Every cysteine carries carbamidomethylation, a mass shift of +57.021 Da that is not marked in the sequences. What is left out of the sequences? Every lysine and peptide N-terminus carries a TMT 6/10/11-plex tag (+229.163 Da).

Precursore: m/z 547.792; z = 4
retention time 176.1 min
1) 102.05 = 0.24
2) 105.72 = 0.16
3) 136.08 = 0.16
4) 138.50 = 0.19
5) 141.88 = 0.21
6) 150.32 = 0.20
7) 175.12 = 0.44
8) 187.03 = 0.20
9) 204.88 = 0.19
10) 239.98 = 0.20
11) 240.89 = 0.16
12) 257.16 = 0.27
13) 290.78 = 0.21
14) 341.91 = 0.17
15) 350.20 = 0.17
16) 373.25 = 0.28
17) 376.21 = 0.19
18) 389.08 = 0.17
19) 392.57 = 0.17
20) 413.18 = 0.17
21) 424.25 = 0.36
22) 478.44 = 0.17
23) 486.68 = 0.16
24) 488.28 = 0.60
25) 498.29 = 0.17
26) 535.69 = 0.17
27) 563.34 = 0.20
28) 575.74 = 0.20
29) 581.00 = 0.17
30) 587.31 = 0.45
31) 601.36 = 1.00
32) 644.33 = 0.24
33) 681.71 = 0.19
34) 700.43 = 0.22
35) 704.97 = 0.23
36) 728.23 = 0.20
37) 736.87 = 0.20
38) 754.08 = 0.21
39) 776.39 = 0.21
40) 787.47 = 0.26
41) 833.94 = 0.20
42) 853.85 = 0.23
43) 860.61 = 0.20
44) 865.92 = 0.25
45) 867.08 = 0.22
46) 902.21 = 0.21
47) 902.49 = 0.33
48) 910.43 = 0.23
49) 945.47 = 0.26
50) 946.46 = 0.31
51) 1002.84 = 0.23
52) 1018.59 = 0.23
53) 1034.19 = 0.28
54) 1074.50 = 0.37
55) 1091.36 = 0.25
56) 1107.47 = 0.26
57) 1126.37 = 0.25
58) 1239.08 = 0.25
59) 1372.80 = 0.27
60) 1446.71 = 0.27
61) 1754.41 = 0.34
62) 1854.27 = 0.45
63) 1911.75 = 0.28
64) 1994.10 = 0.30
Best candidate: GHYTEGAELVDSVLDVVR
How sure: 99%
PTMs: only the fixed ones
Chemical formula: C93[13C]4H155N24[15N]O32
Calculated monoisotopic mass: 2187.1375 Da
Bond coverage: 11 of 17
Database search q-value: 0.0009
Observed mass: 2187.139 Da
Assignments:
  102.05 imm(E)
  136.08 imm(Y)
  175.12 y1
  257.16 y2-NH3
  373.25 y3
  424.25 b2
  488.28 y4
  587.31 b3
  601.36 y5
  700.43 y6
  787.47 y7
  902.49 y8
  945.47 b7
  1074.50 b8

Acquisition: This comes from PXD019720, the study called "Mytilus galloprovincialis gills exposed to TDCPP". Sample organism: Mytilus galloprovincialis. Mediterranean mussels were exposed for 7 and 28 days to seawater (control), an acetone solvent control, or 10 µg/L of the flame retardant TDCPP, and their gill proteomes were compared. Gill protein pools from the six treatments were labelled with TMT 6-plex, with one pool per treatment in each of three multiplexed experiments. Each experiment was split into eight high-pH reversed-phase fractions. The digestion used trypsin. The experiment used LTQ Orbitrap Elite as its mass spectrometer.